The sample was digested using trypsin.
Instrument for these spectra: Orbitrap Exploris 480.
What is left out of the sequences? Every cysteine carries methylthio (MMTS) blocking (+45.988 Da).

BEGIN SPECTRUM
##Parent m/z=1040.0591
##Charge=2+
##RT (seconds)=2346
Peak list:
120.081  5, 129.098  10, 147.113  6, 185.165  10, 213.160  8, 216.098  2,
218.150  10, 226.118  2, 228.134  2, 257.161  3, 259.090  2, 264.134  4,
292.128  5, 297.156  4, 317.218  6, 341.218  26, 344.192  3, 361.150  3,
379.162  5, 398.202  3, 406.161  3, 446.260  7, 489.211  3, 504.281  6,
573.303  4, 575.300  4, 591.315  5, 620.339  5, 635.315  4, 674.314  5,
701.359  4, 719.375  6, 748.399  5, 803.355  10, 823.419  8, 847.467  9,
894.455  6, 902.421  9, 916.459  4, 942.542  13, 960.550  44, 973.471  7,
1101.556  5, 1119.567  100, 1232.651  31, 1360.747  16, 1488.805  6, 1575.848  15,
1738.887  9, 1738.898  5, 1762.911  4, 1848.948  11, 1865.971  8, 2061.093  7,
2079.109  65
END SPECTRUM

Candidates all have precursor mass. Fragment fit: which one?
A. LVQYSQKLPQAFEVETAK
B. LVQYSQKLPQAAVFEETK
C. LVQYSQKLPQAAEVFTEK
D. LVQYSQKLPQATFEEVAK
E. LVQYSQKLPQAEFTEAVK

The answer is D.

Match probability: 99%
Ion assignments: F immonium at 120.081 | y1 at 147.113 | a2 at 185.165 | b2 at 213.160 | int. SQ at 216.098 | y2 at 218.150 | int. PQ at 226.118 | int. VQ at 228.134 | int. QK at 257.161 | int. QY-CO at 264.134 | int. QY at 292.128 | int. PQA at 297.156 | y3 at 317.218 | b3 at 341.218 | int. SQK at 344.192 | int. QYS-H2O at 361.150 | int. QYS at 379.162 | int. PQAT at 398.202 | int. FEE at 406.161 | y4 at 446.260 | b4 at 504.281 | b5-H2O at 573.303 | y5 at 575.300 | b5 at 591.315 | b11-NH3(2+) at 620.339 | int. PQATFE at 674.314 | b6-H2O at 701.359 | b6 at 719.375 | y7 at 823.419 | b7 at 847.467 | y8 at 894.455 | b8-H2O at 942.542 | b8 at 960.550 | y10-H2O at 1101.556 | y10 at 1119.567 | y11 at 1232.651 | y12 at 1360.747 | y13 at 1488.805 | y14 at 1575.848 | y15 at 1738.898 | b15 at 1762.911 | y16-H2O at 1848.948 | p at 2079.109